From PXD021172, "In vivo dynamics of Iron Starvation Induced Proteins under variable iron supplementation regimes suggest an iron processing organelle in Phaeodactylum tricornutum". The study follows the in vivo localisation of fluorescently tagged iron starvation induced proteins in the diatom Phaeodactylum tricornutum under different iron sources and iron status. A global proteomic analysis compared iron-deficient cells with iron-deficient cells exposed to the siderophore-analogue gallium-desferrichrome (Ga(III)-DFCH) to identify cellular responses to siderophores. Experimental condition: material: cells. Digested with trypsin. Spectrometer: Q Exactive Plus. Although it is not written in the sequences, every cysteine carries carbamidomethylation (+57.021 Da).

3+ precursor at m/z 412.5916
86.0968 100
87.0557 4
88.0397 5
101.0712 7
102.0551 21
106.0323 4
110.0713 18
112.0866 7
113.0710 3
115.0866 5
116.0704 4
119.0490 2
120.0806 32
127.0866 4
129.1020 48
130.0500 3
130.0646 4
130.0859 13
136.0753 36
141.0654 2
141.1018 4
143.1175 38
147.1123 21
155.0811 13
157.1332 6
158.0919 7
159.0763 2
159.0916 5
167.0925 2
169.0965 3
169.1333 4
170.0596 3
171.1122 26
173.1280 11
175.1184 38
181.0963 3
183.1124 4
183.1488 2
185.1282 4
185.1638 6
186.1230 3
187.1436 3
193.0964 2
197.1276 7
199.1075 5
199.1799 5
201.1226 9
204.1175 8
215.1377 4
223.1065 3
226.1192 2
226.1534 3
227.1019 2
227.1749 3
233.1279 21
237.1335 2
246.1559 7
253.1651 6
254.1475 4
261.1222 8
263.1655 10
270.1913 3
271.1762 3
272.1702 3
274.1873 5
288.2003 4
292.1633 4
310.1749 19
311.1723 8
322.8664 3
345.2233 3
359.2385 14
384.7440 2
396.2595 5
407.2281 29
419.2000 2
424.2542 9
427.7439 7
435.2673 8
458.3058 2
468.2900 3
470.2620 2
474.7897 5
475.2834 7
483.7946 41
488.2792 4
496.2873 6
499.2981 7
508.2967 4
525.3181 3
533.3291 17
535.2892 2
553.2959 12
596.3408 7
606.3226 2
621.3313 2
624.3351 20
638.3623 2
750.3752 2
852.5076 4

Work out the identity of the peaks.
y1 175.12 | y4 499.30 | y6^2 384.74 | y7^2 435.27 | y8^2 483.79 | y8^3 322.87 | y9^2 533.33 | b2 171.11 | y1-NH3 158.09 | y7-NH3 852.51 | y8-H2O^2 474.79 | y8-NH3^2 475.28 | a2 143.12 | internal PTLR 468.29 | L/I immonium 86.10 | Q immonium 101.07 | R-NH3 immonium 112.09

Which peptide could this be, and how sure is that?
AVVPTLRPVQR, almost certain